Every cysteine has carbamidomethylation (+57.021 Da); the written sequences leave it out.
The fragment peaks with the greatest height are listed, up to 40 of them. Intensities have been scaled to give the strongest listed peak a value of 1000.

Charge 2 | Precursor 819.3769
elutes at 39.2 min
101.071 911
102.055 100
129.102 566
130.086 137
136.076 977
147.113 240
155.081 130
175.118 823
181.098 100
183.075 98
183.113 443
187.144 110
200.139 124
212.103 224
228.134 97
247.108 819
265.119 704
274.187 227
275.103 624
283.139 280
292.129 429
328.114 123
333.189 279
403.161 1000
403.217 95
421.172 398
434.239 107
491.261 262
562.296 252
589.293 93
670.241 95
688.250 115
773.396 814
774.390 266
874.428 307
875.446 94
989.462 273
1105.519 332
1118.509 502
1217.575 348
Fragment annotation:
  147.11 y1 +K
  333.19 y2 +W
  434.24 y3 +T
  491.26 y4 +G
  562.30 y5 +A
  773.40 y7 +PN
  874.43 y8 +T
  989.46 y9 +D
  1118.51 y10 +E
  1217.58 y11 +V
  421.17 b3 +EYQ
  129.10 y1-H2O
  130.09 y1-NH3
  275.10 b2-H2O
  403.16 b3-H2O
  102.06 a1
  265.12 a2
  200.14 QV-CO internal
  212.10 PN internal
  228.13 QV internal
  283.14 PNA internal
  292.13 YQ internal
  101.07 imm. Q
  136.08 imm. Y
ID: EYQVEDTPNAGTWK (prob. 0.99)
Formula: C72H104N18O26
Precursor mass error: +1.4 ppm
Share of listed intensity explained: 72%
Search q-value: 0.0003
Protein match: Uncharacterized protein (PTTT1_LOCUS26037, A0A8J9S7K0)
Protein positions: 118-131
Species: Phaeodactylum tricornutum
Neutral mass: 1636.739 Da

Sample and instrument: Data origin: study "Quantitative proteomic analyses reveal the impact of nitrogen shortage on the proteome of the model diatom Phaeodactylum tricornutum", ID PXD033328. Species of origin: Phaeodactylum tricornutum. Sample details: strain: Pt1 CCMP2561; material: cells; time: 7 days. Digestion protease: trypsin. Fragmentation by HCD; spectra measured on Q Exactive HF.